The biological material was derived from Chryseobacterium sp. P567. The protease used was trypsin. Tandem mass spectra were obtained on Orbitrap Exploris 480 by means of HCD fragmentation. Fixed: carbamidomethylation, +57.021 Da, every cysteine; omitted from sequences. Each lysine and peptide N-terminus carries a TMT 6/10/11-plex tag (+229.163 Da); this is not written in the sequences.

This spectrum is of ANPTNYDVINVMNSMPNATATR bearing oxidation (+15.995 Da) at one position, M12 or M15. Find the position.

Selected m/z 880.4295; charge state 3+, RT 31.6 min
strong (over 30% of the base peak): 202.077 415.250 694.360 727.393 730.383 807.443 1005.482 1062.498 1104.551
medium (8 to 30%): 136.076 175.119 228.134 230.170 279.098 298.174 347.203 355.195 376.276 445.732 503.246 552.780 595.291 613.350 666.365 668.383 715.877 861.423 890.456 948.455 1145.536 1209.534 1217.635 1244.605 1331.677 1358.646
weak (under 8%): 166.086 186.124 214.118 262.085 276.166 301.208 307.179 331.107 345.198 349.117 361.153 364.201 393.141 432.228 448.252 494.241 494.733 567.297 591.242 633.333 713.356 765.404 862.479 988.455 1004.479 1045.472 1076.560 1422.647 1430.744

M12 fits y8 at 861.423, y9 at 948.455 and y10 at 1062.498; the alternative, M15, fails to. M12 is the modified position, so the peptide reads ANPTNYDVINVM[+15.9949]NSMPNATATR.

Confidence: 0.99
Explained peaks: 136.08: imm(Y), 175.12: y1, 186.12: internal NV-CO, 214.12: internal NV, 228.13: internal IN, 230.17: whole tag, 262.09: internal M[+15.9949]N, 276.17: y2, 279.10: internal YD, 301.21: b1, 331.11: internal M[+15.9949]NS-H2O, 347.20: y3, 349.12: internal M[+15.9949]NS, 361.15: internal NVM[+15.9949], 393.14: internal NYD, 415.25: b2, 448.25: y4, 591.24: internal PTNYD, 613.35: b4, 633.33: y6, 713.36: y7-NH3, 727.39: b5, 730.38: y7, 861.42: y8, 890.46: b6, 948.46: y9, 988.46: b7-NH3, 1005.48: b7, 1045.47: y10-NH3, 1062.50: y10, 1076.56: a8, 1104.55: b8, 1145.54: y11-CH4SO, 1209.53: y11, 1217.64: b9, 1244.61: y12-CH4SO, 1331.68: b10, 1358.65: y13-CH4SO, 1422.65: y13, 1430.74: b11